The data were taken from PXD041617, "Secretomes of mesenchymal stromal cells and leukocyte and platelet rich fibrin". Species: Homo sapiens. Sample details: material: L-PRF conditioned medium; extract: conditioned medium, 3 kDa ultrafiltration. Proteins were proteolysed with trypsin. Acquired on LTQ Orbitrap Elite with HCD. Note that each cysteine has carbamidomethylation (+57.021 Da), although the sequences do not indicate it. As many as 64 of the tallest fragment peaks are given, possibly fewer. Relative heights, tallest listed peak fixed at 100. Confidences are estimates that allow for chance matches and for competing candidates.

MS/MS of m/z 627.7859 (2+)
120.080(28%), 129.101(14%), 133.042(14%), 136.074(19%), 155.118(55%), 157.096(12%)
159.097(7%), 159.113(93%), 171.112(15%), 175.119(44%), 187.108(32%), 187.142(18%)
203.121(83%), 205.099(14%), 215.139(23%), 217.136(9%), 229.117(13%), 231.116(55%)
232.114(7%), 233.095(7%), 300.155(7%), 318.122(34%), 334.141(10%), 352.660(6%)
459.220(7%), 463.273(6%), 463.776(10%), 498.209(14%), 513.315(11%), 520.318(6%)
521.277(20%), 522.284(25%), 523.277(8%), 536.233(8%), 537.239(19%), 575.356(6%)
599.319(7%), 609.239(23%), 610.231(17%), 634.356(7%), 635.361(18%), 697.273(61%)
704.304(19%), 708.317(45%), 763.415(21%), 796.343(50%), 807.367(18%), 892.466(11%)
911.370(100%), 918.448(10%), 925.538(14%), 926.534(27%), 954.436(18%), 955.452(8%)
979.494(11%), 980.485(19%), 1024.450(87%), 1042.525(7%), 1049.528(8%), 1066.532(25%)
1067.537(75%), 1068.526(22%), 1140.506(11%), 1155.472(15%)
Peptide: VMIDVCTTCR
Confidence: secure, 99%
Molecular formula: C49H87N15O17S3 | Monoisotopic mass: 1253.5566 Da | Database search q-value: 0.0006 | From protein: von Willebrand factor (VWF, P04275)
Fragment annotation: {"133.042": "Imm-C(cam)", "175.119": "y1", "203.121": "a2", "231.116": "b2", "318.122": "y2-NH3", "459.220": "b4", "537.239": "y4", "697.273": "y5", "796.343": "y6", "911.370": "y7", "1024.450": "y8"}